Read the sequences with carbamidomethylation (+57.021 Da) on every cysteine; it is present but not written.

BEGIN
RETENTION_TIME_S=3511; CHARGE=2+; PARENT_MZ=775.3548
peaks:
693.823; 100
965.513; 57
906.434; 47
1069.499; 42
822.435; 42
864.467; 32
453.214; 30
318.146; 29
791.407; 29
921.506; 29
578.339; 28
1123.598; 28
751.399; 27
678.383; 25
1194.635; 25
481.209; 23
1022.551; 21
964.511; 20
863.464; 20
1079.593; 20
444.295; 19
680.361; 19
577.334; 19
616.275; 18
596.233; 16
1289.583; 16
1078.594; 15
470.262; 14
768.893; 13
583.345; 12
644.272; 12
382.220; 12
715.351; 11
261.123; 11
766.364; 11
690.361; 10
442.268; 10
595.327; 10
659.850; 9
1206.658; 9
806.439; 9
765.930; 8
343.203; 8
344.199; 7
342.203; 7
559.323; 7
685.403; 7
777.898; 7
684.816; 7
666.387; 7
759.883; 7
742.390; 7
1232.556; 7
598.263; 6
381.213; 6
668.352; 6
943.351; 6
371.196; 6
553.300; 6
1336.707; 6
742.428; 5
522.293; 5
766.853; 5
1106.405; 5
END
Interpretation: YPGYYDTMDVGIR
Estimated probability: 0.99
Other possibilities: -
Chemical formula: C70H100N16O22S; Theoretical neutral mass: 1548.6919 Da; Error: +2.0 ppm; Matched intensity: 39%; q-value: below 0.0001; Observed mass: 1548.695 Da
Interpreted peaks: 444.295: y4; 559.323: y5; 690.361: y6; 791.407: y7; 906.434: y8; 1069.499: y9; 1232.556: y10; 1289.583: y11; 693.823: y12++; 261.123: b2; 318.146: b3; 481.209: b4; 644.272: b5; 1106.405: b9; 684.816: y12-H2O++; 453.214: a4; 616.275: a5; 596.233: int. PGYYD
Another precursor seems to contribute: VLEQLTGQTPVFSK/2 at m/z 773.93, with 342.203: b3; 381.213: y3; 470.262: b4; 577.334: y5; 583.345: b5; 678.383: y6; 806.439: y7; 863.464: y8; 964.511: y9

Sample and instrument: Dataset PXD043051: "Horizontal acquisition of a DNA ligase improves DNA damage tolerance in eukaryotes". This one is from Adineta vaga. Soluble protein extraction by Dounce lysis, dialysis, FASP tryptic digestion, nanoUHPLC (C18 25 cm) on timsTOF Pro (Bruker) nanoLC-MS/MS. Experimental condition: material: whole animal soluble protein extract. Enzyme: trypsin. The experiment used timsTOF Pro as its mass spectrometer.